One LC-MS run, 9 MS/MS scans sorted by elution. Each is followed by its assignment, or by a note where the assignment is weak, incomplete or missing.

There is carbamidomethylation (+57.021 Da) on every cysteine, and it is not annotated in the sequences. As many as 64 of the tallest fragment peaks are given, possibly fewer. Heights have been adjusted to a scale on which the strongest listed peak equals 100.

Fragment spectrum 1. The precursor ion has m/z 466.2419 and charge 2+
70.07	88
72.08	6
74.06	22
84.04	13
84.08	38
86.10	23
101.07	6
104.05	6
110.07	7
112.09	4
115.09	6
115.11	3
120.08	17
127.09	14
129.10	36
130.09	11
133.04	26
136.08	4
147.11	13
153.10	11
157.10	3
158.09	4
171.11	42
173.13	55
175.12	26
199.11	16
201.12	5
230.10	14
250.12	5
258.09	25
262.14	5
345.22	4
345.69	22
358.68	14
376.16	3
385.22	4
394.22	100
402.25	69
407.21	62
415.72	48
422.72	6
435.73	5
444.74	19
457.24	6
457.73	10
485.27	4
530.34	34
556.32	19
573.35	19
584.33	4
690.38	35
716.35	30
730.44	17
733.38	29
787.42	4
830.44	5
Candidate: TPCK[Carbamyl]GGIR (probable)
Mods: carbamylation on K4
Molecular formula: C37H66N14O12S
Intensity explained: 54%
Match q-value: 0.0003
Order not shown by the fragments: G6-I7
Assignments:
- 70.07: imm P
- 74.06: a1
- 86.10: imm L/I
- 112.09: imm R-NH3
- 133.04: imm C(cam)
- 158.09: y1-NH3
- 171.11: a2
- 175.12: y1
- 199.11: b2
- 230.10: internal PC-CO
- 258.09: internal PC
- 345.22: y3
- 358.68: y6-NH3²⁺
- 385.22: y4-NH3
- 402.25: y4
- 407.21: y7-NH3²⁺
- 415.72: y7²⁺
- 457.24: parent-H2O²⁺
- 457.73: parent-NH3²⁺
- 556.32: y5-NH3
- 573.35: y5
- 716.35: y6-NH3
- 733.38: y6

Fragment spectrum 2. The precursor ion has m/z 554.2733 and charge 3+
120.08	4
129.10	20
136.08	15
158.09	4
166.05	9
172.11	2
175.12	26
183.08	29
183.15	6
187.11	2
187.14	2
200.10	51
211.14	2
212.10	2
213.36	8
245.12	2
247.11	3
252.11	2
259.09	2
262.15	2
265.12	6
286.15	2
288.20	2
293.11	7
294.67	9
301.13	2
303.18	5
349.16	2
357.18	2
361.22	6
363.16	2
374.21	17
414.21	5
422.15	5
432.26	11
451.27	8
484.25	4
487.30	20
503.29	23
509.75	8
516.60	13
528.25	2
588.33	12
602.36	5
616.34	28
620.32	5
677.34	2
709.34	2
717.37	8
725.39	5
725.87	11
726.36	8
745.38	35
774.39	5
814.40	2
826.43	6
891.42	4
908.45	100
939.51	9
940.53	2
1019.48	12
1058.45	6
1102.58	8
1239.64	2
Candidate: IYHNQADTDVAAVSR at M+1 (confident)
Mods: none
Molecular formula: C70H110N22O25
Intensity explained: 18%
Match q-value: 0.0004
Order not shown by the fragments: I1-H3, Q5-D9
Assignments:
- 136.08: imm Y
- 158.09: y1-NH3
- 172.11: y3-H2O²⁺
- 175.12: y1
- 245.12: y2-NH3
- 262.15: y2
- 361.22: y3
- 414.21: b3
- 432.26: y4
- 503.29: y5
- 528.25: b4
- 602.36: y6
- 709.34: b6-H2O
- 1058.45: b9

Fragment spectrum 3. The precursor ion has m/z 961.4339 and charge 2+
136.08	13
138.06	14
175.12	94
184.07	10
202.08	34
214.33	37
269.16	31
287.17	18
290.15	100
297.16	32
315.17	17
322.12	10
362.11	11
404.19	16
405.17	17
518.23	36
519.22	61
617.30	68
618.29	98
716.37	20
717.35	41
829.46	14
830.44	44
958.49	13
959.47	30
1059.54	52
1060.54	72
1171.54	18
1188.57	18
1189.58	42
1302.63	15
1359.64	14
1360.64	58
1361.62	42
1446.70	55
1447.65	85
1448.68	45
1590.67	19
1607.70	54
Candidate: GGSLCSGNETELVVNN[Deamidated]DR (probable); GGSLCSGNETELVVN[Deamidated]NDR (unlikely)
Mods: deamidation on N16
Molecular formula: C75H124N24O33S
Intensity explained: 63%
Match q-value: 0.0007
Order not shown by the fragments: G1-S3, G7-N8
Assignments, assuming the first:
- 175.12: y1
- 184.07: b3-H2O
- 202.08: b3
- 287.17: a4
- 290.15: y2
- 297.16: b4-H2O
- 315.17: b4
- 405.17: y3
- 519.22: y4
- 618.29: y5
- 717.35: y6
- 830.44: y7
- 959.47: y8
- 1060.54: y9
- 1189.58: y10
- 1360.64: y12
- 1447.65: y13
- 1590.67: y14-NH3
- 1607.70: y14

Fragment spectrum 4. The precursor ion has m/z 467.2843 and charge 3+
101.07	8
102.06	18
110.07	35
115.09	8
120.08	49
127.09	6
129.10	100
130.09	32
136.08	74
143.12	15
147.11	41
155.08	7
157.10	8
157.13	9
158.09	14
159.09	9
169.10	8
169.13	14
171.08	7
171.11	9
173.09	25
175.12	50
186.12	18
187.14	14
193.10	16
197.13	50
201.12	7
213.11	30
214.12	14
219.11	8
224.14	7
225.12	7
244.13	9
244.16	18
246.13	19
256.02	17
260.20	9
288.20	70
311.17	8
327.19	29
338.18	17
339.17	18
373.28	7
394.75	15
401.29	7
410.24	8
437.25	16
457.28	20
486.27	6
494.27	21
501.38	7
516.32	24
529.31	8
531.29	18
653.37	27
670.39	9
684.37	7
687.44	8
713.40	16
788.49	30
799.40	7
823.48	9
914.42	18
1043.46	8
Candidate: QLNVGVTADKLIK at M+1 (confident)
Mods: none
Molecular formula: C62H111N17O19
Intensity explained: 29%
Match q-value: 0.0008
Order not shown by the fragments: Q1-V6, A8-D9
Assignments:
- 101.07: a1
- 129.10: y1-H2O
- 130.09: y1-NH3
- 147.11: y1
- 187.14: y3²⁺
- 224.14: b2-H2O
- 225.12: b2-NH3
- 260.20: y2
- 338.18: b3-H2O
- 339.17: b3-NH3
- 373.28: y3
- 394.75: y7²⁺
- 437.25: b4-H2O
- 494.27: b5-H2O
- 501.38: y4
- 687.44: y6
- 788.49: y7

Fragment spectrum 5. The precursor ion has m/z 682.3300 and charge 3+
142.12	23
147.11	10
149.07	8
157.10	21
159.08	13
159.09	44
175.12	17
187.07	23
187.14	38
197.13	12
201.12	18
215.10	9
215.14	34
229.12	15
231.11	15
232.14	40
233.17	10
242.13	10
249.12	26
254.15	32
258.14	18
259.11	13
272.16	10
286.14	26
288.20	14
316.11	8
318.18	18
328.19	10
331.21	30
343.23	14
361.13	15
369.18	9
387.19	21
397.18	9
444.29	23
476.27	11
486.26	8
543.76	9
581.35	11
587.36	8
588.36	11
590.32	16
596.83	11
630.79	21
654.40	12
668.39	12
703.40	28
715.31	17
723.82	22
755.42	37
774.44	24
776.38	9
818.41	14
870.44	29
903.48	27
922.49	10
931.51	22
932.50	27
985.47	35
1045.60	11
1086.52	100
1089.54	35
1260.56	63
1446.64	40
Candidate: unidentified

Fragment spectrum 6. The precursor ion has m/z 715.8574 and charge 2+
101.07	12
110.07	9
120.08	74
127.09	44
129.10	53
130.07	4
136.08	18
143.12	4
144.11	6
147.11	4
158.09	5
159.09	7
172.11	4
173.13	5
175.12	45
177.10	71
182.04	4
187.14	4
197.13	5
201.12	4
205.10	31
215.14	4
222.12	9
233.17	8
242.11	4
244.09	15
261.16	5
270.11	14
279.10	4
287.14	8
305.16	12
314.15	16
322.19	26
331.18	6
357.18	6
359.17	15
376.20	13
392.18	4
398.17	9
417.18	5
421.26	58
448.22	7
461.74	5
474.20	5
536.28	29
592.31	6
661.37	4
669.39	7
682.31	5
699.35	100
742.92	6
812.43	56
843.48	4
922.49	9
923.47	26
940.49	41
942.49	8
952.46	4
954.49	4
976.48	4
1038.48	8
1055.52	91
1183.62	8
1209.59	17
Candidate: GFK[Carbamyl]DQIYDVFR (likely); [Carbamyl]-GFKDQIYDVFR (unlikely)
Assignments, assuming the first:
- 101.07: imm Q
- 120.08: imm F
- 136.08: imm Y
- 158.09: y1-NH3
- 175.12: y1
- 177.10: a2
- 205.10: b2
- 244.09: internal DQ
- 279.10: internal YD
- 287.14: internal K[Carbamyl]D
- 305.16: y2-NH3
- 322.19: y2
- 357.18: internal DQI
- 359.17: b3-NH3
- 376.20: b3
- 392.18: internal IYD
- 421.26: y3
- 448.22: b7²⁺
- 461.74: y7-H2O²⁺
- 474.20: b4-NH3
- 536.28: y4
- 682.31: y5-NH3
- 699.35: y5
- 812.43: y6
- 922.49: y7-H2O
- 923.47: y7-NH3
- 940.49: y7
- 1038.48: y8-NH3
- 1055.52: y8
- 1209.59: y9-NH3

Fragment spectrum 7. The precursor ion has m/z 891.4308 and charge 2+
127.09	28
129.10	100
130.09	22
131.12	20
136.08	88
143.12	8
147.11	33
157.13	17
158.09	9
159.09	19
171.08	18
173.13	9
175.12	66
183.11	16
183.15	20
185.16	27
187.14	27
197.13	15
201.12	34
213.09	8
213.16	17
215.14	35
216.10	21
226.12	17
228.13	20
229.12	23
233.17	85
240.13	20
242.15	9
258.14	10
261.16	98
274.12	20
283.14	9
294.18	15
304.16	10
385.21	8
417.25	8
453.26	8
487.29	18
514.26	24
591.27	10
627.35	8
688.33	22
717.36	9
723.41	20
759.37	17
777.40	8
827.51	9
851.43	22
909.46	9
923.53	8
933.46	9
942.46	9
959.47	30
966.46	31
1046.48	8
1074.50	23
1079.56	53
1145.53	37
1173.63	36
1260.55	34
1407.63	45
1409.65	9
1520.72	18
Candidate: LFIFDADNQNWIER at M+1 (probable)
Mods: none
Molecular formula: C82H117N21O24
Intensity explained: 33%
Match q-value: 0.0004
Order not shown by the fragments: L1-F2, N8-Q9, N10-W11
Assignments:
- 158.09: y1-NH3
- 159.09: imm W
- 175.12: y1
- 233.17: a2
- 261.16: b2
- 304.16: y2
- 417.25: y3
- 717.36: y5
- 942.46: y7-NH3
- 959.47: y7
- 1046.48: b9-H2O
- 1074.50: y8
- 1145.53: y9
- 1260.55: y10
- 1407.63: y11
- 1520.72: y12

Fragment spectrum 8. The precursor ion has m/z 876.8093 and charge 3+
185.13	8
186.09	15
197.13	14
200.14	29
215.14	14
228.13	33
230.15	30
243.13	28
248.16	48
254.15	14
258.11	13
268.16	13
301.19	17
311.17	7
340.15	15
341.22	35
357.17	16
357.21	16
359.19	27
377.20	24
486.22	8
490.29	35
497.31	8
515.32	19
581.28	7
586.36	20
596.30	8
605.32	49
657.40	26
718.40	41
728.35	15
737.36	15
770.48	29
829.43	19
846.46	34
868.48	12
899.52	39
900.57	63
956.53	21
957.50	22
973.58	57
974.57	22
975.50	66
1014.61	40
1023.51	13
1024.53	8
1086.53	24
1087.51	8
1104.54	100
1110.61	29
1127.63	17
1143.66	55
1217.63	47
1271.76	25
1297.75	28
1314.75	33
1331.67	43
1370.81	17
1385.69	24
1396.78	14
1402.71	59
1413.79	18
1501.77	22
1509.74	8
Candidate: unassigned

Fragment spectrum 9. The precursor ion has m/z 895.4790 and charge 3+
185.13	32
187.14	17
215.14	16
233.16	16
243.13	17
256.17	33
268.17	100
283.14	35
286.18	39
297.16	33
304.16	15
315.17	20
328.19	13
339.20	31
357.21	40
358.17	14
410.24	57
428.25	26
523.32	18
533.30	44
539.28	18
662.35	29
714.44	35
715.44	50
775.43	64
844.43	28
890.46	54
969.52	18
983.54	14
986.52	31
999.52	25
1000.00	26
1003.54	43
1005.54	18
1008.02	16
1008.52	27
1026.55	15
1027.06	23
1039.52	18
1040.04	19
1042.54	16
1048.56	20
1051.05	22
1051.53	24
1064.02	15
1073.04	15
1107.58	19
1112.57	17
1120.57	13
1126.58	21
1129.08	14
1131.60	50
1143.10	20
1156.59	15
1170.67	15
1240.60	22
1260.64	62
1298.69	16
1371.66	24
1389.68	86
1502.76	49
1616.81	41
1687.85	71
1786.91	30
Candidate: ATIAALEGK[Carbamyl]VANLEEQLDLETKER (probable)
Mods: carbamylation on K9
Molecular formula: C114H194N32O42
Intensity explained: 68%
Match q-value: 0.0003
Order not shown by the fragments: A1-I3, L6-E7, G8-K9, T21-K22, E23-R24
Assignments:
- 185.13: internal IA
- 187.14: internal TI-CO
- 215.14: internal TI
- 243.13: internal LE
- 256.17: internal IAA
- 268.17: b3-H2O
- 286.18: b3
- 304.16: y2
- 339.20: b4-H2O
- 357.21: b4
- 358.17: internal EGK[Carbamyl]
- 410.24: b5-H2O
- 428.25: b5
- 523.32: b6-H2O
- 533.30: y4
- 662.35: y5
- 775.43: y6
- 844.43: y14²⁺
- 890.46: y7
- 986.52: y8-NH3
- 999.52: y17-NH3²⁺
- 1003.54: y8
- 1008.02: y17²⁺
- 1008.52: y17²⁺ iso1
- 1064.02: y18-NH3²⁺
- 1120.57: y19-NH3²⁺
- 1129.08: y19²⁺
- 1131.60: y9
- 1260.64: y10
- 1298.69: y23-NH3²⁺
- 1371.66: y11-H2O
- 1389.68: y11
- 1502.76: y12
- 1616.81: y13
- 1687.85: y14
- 1786.91: y15

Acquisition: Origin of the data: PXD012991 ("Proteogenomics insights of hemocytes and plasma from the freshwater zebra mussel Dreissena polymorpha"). The biological material was derived from Dreissena polymorpha. The enzyme used for digestion was trypsin. The instrument in this experiment was Q Exactive.